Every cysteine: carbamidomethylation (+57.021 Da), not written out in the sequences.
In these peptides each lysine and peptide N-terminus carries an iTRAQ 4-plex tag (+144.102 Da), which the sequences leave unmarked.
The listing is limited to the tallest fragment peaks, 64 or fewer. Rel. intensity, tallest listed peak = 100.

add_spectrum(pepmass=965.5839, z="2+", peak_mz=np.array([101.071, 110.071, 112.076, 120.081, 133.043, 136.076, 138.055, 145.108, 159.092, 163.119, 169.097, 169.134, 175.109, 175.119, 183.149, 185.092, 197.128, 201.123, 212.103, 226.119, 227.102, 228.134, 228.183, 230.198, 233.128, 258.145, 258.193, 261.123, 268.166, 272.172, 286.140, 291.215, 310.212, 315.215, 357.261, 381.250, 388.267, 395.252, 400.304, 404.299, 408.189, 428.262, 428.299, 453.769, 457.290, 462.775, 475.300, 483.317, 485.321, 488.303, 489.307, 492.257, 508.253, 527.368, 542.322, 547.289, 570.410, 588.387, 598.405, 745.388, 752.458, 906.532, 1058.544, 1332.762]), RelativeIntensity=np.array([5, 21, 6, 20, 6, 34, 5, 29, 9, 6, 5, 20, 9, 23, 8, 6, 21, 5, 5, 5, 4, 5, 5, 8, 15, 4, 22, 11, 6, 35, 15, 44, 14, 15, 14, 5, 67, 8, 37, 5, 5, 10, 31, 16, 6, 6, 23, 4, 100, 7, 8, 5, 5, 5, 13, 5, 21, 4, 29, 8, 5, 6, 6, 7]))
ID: LGIGIPVLASNYISPK
Match confidence: 0.99
Calculated mass: 1929.1543 Da; Measured neutral mass: 1929.153 Da; Peptide ends: one end was not made by the enzyme
Peak identities:
m/z 136.08: immonium Y
m/z 145.11: whole tag
m/z 169.13: internal-PV-CO
m/z 185.09: internal-SP
m/z 197.13: internal-PV
m/z 201.12: internal-IS
m/z 228.13: internal-GIG
m/z 230.20: a1
m/z 258.19: b1
m/z 268.17: internal-GIP
m/z 291.22: y1
m/z 310.21: internal-IPV
m/z 315.22: b2
m/z 381.25: internal-IGIP
m/z 388.27: y2
m/z 400.30: a3
m/z 428.30: b3
m/z 457.29: y3-H2O
m/z 475.30: y3
m/z 485.32: b4
m/z 570.41: a5
m/z 588.39: y4
m/z 598.41: b5
m/z 1332.76: y11

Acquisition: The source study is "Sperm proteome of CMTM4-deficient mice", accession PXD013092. The sample was sourced from Mus musculus. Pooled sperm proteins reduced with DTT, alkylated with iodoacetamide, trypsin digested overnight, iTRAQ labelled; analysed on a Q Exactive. Recorded for this sample: material: sperm; itraq mix: Cmtm4 knockout and wild type. The proteins underwent trypsin digestion. Acquisition instrument: Q Exactive.